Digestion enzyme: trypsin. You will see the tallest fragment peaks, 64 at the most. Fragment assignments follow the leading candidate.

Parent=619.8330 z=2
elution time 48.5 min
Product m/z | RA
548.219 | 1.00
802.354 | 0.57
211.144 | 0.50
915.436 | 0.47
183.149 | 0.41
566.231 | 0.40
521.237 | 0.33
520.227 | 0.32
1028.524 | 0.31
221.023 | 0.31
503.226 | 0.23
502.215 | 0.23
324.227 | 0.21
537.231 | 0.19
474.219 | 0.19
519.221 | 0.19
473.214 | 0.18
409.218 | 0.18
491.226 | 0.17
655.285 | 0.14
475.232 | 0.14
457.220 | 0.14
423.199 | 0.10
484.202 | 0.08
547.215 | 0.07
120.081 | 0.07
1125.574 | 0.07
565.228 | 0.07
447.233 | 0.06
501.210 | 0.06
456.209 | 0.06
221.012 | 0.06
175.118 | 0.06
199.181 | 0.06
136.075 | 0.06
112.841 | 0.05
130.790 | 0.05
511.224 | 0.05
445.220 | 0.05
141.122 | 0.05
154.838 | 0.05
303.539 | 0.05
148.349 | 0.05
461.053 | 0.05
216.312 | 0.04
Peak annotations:
y1 175.118
y3 409.218
y5 655.285
y6 802.354
y7 915.436
y8 1028.524
y9 1125.574
b2 211.144
b3 324.227
a2 183.149
immonium F 120.081
Interpretation: LPLLFMN(+0.98)SFR
Probability correct: 0.98
Other contenders: none
Mods: deamidation on N7; Calculated monoisotopic mass: 1237.6529 Da; Precursor mass error: -1.2 ppm; Backbone bonds with an ion: 7 of 9; Observed mass: 1237.651 Da; Order not fixed by the main ion series: M6-N7, S8-F9